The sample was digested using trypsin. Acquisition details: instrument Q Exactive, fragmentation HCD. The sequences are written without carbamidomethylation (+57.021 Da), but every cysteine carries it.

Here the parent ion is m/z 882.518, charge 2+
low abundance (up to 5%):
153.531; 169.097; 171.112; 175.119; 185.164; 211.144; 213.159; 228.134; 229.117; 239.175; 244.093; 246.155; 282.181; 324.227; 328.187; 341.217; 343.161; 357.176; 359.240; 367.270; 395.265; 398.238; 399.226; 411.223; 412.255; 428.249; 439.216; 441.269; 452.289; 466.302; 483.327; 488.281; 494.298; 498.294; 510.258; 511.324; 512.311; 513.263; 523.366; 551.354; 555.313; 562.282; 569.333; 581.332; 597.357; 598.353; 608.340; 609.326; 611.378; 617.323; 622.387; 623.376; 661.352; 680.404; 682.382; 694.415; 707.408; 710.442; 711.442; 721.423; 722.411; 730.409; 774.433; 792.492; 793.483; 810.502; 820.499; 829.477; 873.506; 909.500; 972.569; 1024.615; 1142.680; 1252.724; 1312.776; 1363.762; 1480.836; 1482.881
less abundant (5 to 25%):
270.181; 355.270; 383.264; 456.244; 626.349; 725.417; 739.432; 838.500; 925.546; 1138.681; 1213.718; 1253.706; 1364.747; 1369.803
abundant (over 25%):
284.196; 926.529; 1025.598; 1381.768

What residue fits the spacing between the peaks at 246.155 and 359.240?
Spacing 113.085 -> leucine or isoleucine (L/I), residue mass 113.084.

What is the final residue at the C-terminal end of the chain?
That is arginine (R).

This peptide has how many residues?
It has 16 residues.

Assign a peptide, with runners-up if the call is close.
IGLVQDLVPVLEQ[Deamidated]IAR
Estimated confidence: 0.99
Other possibilities: nothing close

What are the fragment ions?
b2 (171.112); y1 (175.119); internal-LV-CO (185.164); internal-LV (213.159); internal-VQ (228.134); internal-DL (229.117); internal-QD (244.093); y2 (246.155); internal-GLV (270.181); b3 (284.196); internal-DLV (328.187); internal-LVQ (341.217); internal-VQD (343.161); a4 (355.270); internal-QDL (357.176); y3 (359.240); b4 (383.264); internal-GLVQ (398.238); internal-LVQD (456.244); a5 (483.327); y4 (488.281); b5-NH3 (494.298); b5 (511.324); a6 (598.353); b6-H2O (608.340); b6-NH3 (609.326); y5 (617.323); b6 (626.349); y12-H2O^2 (682.382); a7 (711.442); b7-H2O (721.423); b7-NH3 (722.411); y6 (730.409); b7 (739.432); a8 (810.502); b8-H2O (820.499); y7 (829.477); b8 (838.500); prec-H2O^2 (873.506); y8-NH3 (909.500); y8 (926.529); y9 (1025.598); y10 (1138.681); y11 (1253.706); y12-H2O (1363.762); y12-NH3 (1364.747); y12 (1381.768); y13 (1480.836)

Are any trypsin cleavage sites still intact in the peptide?
There are none.

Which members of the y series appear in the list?
y1, y2, y3, y4, y5, y6, y7, y8, y9, y10, y11, y12 and y13.